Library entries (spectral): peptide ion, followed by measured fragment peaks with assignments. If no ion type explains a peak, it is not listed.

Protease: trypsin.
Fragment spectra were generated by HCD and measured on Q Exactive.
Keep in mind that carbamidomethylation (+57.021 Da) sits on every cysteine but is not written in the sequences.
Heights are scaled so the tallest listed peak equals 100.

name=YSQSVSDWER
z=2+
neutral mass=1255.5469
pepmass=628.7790
| m/z | Height | assignment |
| ---: | ---: | ---: |
| 101.071 | 40 | imm. Q |
| 136.076 | 100 | imm. Y |
| 159.091 | 6 | imm. W |
| 175.119 | 22 | y1 |
| 223.107 | 22 | a2 |
| 233.091 | 5 | b2-H2O |
| 251.102 | 9 | b2 |
| 304.161 | 5 | y2 |
| 361.150 | 6 | b3-H2O |
| 448.181 | 4 | b4-H2O |
| 490.240 | 24 | y3 |
| 494.727 | 11 | y8-H2O^2 |
| 605.267 | 9 | y4 |
| 692.298 | 34 | y5 |
| 791.367 | 15 | y6 |
| 878.399 | 32 | y7 |
| 989.434 | 7 | y8-NH3 |
| 1006.458 | 6 | y8 |
| 1093.488 | 6 | y9 |
Confidence: almost certain, 99%

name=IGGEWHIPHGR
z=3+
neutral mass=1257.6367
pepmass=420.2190
| m/z | Height | assignment |
| ---: | ---: | ---: |
| 102.055 | 6 | imm. E |
| 110.071 | 25 | imm. H |
| 115.051 | 4 | internal GG |
| 143.118 | 9 | a2 |
| 158.093 | 2 | y1-NH3 |
| 159.092 | 28 | imm. W |
| 171.113 | 9 | b2 |
| 175.119 | 15 | y1 |
| 223.155 | 8 | internal HI-CO |
| 228.135 | 3 | b3 |
| 232.140 | 10 | y2 |
| 233.630 | 3 | y4^2 |
| 235.119 | 7 | internal PH |
| 244.093 | 4 | internal GGE |
| 251.150 | 9 | internal HI |
| 296.150 | 3 | internal WH-CO |
| 324.145 | 11 | internal WH |
| 352.173 | 3 | y3-NH3 |
| 358.700 | 6 | y6^2 |
| 369.200 | 5 | y3 |
| 437.229 | 4 | internal WHI |
| 443.227 | 3 | y7-NH3^2 |
| 448.240 | 3 | y4-H2O |
| 449.225 | 5 | y4-NH3 |
| 451.740 | 4 | y7^2 |
| 466.252 | 100 | y4 |
| 510.210 | 4 | internal GEWH |
| 573.283 | 12 | y10^2 |
| 579.336 | 25 | y5 |
| 652.320 | 8 | a6 |
| 680.314 | 12 | b6 |
| 716.394 | 17 | y6 |
Confidence: almost certain, 99%

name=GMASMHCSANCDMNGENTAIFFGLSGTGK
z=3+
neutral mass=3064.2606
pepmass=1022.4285
| m/z | Height | assignment |
| ---: | ---: | ---: |
| 216.098 | 23 | internal NT |
| 219.080 | 5 | internal SM |
| 247.074 | 4 | internal DM |
| 260.105 | 7 | b3 |
| 267.148 | 6 | internal FF-CO |
| 269.124 | 6 | internal NTA-H2O |
| 275.080 | 8 | internal NC |
| 276.064 | 14 | internal CD |
| 287.135 | 6 | internal NTA |
| 295.144 | 5 | internal FF |
| 298.096 | 5 | internal HC |
| 301.113 | 12 | internal NGE |
| 305.181 | 16 | y3 |
| 352.164 | 8 | internal FFG |
| 362.203 | 33 | y4 |
| 390.107 | 10 | internal NCD |
| 400.218 | 6 | internal NTAI |
| 431.225 | 9 | y5-H2O |
| 449.235 | 67 | y5 |
| 562.319 | 16 | y6 |
| 587.244 | 6 | a6 |
| 601.331 | 4 | y7-H2O |
| 615.239 | 9 | b6 |
| 619.340 | 68 | y7 |
| 652.716 | 5 | b12-H2O^2 |
| 661.722 | 9 | b12^2 |
| 748.398 | 4 | y8-H2O |
| 766.408 | 59 | y8 |
| 775.266 | 13 | b7 |
| 812.773 | 8 | b15^2 |
| 862.300 | 9 | b8 |
| 895.462 | 5 | y9-H2O |
| 913.477 | 100 | y9 |
| 915.326 | 5 | b9-H2O |
| 933.336 | 10 | b9 |
| 976.327 | 8 | b18-NH3^2 |
| 1008.548 | 5 | y10-H2O |
| 1026.560 | 43 | y10 |
| 1047.380 | 17 | b10 |
| 1097.598 | 34 | y11 |
| 1198.647 | 16 | y12 |
| 1295.667 | 7 | y13-NH3 |
| 1312.688 | 14 | y13 |
| 1322.436 | 19 | b12 |
| 1436.459 | 4 | b13-NH3 |
| 1453.469 | 12 | b13 |
| 1498.747 | 8 | y15 |
| 1567.508 | 7 | b14 |
| 1612.796 | 4 | y16 |
Confidence: almost certain, 99%